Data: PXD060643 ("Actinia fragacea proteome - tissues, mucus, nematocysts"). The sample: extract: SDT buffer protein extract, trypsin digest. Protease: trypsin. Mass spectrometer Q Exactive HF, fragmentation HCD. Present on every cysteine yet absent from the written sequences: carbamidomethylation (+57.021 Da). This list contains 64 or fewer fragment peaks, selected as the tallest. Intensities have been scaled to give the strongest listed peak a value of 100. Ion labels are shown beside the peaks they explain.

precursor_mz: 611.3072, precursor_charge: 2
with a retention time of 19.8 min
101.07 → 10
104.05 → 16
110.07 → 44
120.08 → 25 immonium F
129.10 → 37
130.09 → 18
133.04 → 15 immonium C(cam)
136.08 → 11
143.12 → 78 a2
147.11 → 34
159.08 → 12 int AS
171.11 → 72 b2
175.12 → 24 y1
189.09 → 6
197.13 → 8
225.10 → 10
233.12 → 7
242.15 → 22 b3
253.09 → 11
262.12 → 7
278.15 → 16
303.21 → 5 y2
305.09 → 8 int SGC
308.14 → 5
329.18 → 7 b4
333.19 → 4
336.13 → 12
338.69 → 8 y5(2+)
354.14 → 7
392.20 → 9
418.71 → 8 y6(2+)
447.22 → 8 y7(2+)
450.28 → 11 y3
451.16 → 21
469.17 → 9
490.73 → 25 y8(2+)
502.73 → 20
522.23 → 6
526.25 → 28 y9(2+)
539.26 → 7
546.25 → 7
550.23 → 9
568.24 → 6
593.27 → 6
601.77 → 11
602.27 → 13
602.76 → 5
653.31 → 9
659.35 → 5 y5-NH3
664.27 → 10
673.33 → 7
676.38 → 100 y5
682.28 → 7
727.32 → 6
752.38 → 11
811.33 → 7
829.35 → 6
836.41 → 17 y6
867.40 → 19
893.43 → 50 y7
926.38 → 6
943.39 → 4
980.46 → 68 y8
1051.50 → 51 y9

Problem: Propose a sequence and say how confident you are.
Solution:
1. GLASGCPEFKR, confident

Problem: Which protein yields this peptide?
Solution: Uncharacterized protein LOC116290938 (LOC116290938, A0A6P8HMQ5, Actinia tenebrosa), residues 483 to 493; the same sequence is also encoded elsewhere (other genes: 1).